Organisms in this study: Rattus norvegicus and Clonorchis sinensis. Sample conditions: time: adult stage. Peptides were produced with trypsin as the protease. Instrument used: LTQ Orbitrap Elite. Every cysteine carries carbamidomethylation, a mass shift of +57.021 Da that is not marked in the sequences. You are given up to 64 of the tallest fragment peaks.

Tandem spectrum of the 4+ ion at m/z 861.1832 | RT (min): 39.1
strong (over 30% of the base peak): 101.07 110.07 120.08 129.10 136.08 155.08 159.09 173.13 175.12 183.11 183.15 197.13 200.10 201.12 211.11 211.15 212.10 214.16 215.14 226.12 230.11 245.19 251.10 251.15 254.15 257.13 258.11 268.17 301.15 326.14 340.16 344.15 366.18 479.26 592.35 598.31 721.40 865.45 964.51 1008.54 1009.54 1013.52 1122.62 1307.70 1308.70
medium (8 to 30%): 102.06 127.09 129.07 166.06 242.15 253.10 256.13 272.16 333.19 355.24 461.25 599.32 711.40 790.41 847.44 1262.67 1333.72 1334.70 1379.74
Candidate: EVDYATGPIVWGEPGTNGQHAFYQLIHQGTR (0.90)
Bond coverage: 8 of 30 | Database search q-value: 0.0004 | Precursor neutral mass: 3440.704 Da | Stretches of unproven order: E1-D3, Y4-H20, F22-L25, G29-T30
Ions assigned: {"175.12": "y1", "333.19": "y3", "461.25": "y4", "598.31": "y5", "200.10": "y5(3+)", "711.40": "y6", "1262.67": "y10", "1333.72": "y11", "344.15": "b3", "211.11": "b2-H2O", "326.14": "b3-H2O", "102.06": "a1", "201.12": "a2", "212.10": "internal ATG-H2O", "230.11": "internal ATG", "256.13": "internal TGP", "268.17": "internal GPI", "101.07": "immonium Q", "110.07": "immonium H", "120.08": "immonium F", "136.08": "immonium Y", "159.09": "immonium W"}